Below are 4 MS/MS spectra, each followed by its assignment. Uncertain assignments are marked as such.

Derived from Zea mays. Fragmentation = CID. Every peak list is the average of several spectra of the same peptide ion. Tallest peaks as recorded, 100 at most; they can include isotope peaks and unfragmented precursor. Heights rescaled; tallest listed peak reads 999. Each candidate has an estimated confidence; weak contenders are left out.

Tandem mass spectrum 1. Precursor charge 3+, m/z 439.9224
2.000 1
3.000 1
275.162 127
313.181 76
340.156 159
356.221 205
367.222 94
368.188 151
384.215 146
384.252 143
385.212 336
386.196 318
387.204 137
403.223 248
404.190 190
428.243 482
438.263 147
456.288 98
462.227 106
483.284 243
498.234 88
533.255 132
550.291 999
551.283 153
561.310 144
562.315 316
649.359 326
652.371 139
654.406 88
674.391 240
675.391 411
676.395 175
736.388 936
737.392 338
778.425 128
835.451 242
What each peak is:
550.291  y4
736.388  y6
737.392  y6 isotope
385.212  y3-H2O
649.359  y5
386.196  y3-NH3
403.223  y3
483.284  b6
835.451  y7
404.190  int(FQQ)
387.204  y3-NH3 isotope
533.255  y4-NH3
275.162  y2
462.227  int(SVFQ)
Top candidate: LVAGAAVSVFQQK
Posterior probability: 99%
Chemical formula: C60H100N16O17

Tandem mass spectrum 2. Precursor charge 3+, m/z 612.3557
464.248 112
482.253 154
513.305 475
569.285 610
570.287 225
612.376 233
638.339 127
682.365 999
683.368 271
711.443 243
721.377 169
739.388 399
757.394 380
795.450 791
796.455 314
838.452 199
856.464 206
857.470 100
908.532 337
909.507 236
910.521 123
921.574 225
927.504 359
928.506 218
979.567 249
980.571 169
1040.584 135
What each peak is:
682.365  y6
795.450  y7
569.285  y5
739.388  b8-H2O
757.394  b8
927.504  b10
908.532  y8
796.455  y7 isotope
683.368  y6 isotope
979.567  y9
570.287  y5 isotope
928.506  b10 isotope
856.464  b9
838.452  b9-H2O
980.571  y9 isotope
482.253  y4
1040.584  b11
638.339  b7-H2O
464.248  y4-H2O
857.470  b9 isotope
Top candidate: LPTVSASTVAILLSTYAK
Posterior probability: 90%
Chemical formula: C84H143N19O26

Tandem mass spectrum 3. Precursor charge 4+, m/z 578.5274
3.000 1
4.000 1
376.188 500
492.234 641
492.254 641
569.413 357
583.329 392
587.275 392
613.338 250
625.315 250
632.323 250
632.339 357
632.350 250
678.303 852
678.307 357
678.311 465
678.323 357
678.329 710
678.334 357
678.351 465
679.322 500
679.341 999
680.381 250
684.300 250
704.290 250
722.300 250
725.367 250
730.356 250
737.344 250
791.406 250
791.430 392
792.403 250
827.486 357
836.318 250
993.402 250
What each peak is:
492.234  y4
678.323  y5
791.406  y6
792.403  y6 isotope
Top candidate: LVPYNPDYQDESVLWTESR
Posterior probability: 60%
Other candidates: something else 40%

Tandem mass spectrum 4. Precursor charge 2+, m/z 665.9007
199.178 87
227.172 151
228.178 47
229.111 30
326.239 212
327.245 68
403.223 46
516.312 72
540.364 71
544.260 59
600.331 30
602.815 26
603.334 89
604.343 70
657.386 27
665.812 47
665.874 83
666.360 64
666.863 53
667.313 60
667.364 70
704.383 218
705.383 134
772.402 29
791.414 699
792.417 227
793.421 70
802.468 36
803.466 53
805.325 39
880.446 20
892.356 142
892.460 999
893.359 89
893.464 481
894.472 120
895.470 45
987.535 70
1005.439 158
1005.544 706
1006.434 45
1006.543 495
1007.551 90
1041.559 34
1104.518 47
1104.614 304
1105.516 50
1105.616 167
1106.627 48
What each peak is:
892.460  y8
1005.544  y9
791.414  y7
1006.543  y9 isotope
893.464  y8 isotope
1104.614  y10
792.417  y7 isotope
704.383  y6
326.239  b3
1105.616  y10 isotope
227.172  b2
705.383  y6 isotope
894.472  y8 2nd isotope
1007.551  y9 2nd isotope
603.334  y5
199.178  a2
516.312  y4
540.364  b5
987.535  y9-H2O
604.343  y5 isotope
793.421  y7 2nd isotope
327.245  b3 isotope
1106.627  y10 2nd isotope
228.178  b2 isotope
403.223  y3
895.470  y8 3rd isotope
229.111  int(VE)
Top candidate: LLVLTSTSLVER
Posterior probability: 99%
Chemical formula: C59H107N15O19